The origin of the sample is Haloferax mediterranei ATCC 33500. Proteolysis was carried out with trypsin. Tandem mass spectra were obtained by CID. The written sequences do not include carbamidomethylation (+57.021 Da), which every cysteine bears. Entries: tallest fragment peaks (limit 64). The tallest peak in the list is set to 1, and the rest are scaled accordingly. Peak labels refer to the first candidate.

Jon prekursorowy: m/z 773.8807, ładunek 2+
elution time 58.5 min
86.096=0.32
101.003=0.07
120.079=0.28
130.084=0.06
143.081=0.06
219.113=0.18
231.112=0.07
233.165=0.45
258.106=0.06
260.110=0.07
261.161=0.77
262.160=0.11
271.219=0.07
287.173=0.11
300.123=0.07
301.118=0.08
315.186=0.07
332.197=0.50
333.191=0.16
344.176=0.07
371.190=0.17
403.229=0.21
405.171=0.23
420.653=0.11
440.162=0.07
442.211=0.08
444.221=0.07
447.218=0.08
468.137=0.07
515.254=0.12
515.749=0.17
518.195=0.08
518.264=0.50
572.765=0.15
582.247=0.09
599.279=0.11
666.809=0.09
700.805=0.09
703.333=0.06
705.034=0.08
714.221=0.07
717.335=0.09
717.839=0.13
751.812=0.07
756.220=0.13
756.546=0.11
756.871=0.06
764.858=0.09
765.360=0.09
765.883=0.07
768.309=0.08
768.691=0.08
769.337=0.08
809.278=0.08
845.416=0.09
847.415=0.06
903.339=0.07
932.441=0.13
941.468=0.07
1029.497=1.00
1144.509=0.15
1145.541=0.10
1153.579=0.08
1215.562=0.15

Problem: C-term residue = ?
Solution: That is lysine (K).

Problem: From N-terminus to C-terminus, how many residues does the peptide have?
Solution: Number of residues: 14.

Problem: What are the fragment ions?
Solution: 333.191 y2, 845.416 y7, 932.441 y8, 1029.497 y9, 515.254 y9++, 1144.509 y10, 572.765 y10++, 1215.562 y11, 717.335 y13++, 261.161 b2, 332.197 b3, 403.229 b4, 518.264 b5, 130.084 y1-NH3, 444.221 y3-H2O, 599.279 y11-H2O++, 233.165 a2, 765.360 parent-NH3++, 143.081 int(AA), 219.113 int(FA), 258.106 int(QE), 86.096 Imm-L/I, 120.079 Imm-F, 717.839 y13++ 13C

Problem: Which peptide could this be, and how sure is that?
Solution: LFAADPSGTPQEWK - 0.99